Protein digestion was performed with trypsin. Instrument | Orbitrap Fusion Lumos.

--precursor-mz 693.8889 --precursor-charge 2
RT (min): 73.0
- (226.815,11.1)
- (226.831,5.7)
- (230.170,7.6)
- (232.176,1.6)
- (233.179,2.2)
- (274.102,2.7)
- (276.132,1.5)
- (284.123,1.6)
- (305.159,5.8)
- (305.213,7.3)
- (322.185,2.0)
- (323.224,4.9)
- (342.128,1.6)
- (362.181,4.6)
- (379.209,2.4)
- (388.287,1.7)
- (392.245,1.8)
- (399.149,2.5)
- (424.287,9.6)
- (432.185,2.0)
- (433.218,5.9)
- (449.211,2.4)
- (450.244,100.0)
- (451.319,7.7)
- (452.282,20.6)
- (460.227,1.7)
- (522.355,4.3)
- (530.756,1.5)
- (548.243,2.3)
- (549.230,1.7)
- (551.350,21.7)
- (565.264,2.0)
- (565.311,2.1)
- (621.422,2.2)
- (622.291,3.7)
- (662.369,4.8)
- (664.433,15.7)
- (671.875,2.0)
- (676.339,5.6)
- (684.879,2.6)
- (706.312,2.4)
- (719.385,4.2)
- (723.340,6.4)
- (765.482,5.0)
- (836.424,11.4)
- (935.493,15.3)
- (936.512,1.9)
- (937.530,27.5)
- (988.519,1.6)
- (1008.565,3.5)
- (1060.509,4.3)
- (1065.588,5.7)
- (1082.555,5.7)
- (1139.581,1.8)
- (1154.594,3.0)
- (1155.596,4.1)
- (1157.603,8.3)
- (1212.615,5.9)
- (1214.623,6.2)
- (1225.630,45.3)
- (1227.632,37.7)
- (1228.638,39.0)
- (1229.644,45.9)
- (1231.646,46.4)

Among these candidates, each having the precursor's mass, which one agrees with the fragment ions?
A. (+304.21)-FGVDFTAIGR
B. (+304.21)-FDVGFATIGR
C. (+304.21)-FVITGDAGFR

Option C. Matched b and y ions: 2 for A, 2 for B and 14 for C.

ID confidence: confident, 99%
Labelled peaks: 274.102 internal TGD, 276.132 internal AGF, 305.159 y2-NH3+, 305.213 tag ion, 322.185 y2+, 379.209 y3+, 424.287 a1+, 433.218 y4-NH3+, 450.244 y4+, 452.282 b1+, 548.243 y5-NH3+, 551.350 b2+, 622.291 y6+, 664.433 b3+, 684.879 prec-H2O++, 706.312 y7-NH3+, 723.340 y7+, 765.482 b4+, 836.424 y8+, 935.493 y9+, 937.530 b6+, 1008.565 b7+, 1065.588 b8+